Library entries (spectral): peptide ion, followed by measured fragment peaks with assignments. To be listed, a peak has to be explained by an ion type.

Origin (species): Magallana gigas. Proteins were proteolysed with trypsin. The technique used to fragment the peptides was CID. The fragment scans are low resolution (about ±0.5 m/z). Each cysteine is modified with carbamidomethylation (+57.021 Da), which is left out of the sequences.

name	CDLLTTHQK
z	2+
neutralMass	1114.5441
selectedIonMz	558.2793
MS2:
969.43 | 62 <b8+>
842.43 | 63 <b7+ iso1>
841.44 | 208 <b7+>
840.48 | 276 <y7+>
823.38 | 76 <b7-H2O+>
728.41 | 139 <y6+ iso1>
727.42 | 373 <y6+>
615.36 | 210 <y5+ iso1>
614.34 | 718 <y5+>
597.29 | 66 <y5-NH3+>
596.32 | 62 <y5-H2O+>
549.02 | 999 <parent-H2O++>
513.16 | 402 <y4+>
502.25 | 121 <b4+>
496.31 | 149 <y4-NH3+>
420.75 | 129 <y7++>
412.31 | 135 <y3+>
390.22 | 72 <b3+ iso1>
389.25 | 474 <b3+>
276.15 | 184 <b2+>
275.25 | 81 <y2+>
Estimated probability: 0.99

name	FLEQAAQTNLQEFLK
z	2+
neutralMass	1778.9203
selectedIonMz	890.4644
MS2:
1373.65 | 180 <b12+>
1263.71 | 287 <y11+ iso1>
1262.69 | 446 <y11+>
1244.68 | 223 <b11+>
1192.67 | 615 <y10+ iso1>
1191.62 | 905 <y10+>
1121.64 | 410 <y9+ iso1>
1120.60 | 741 <y9+>
1116.55 | 217 <b10+>
1103.61 | 209 <y9-NH3+>
993.51 | 519 <y8+ iso1>
992.56 | 958 <y8+>
881.67 | 999 <parent-H2O++>
788.40 | 273 <b7+>
777.61 | 206 <y6+>
760.71 | 347 <y13++>
664.41 | 390 <y5+>
660.34 | 413 <b6+>
632.25 | 257 <y11++ or a6+>
589.35 | 342 <b5+>
536.35 | 358 <y4+>
518.31 | 203 <b4+>
407.30 | 254 <y3+>
Estimated probability: 0.99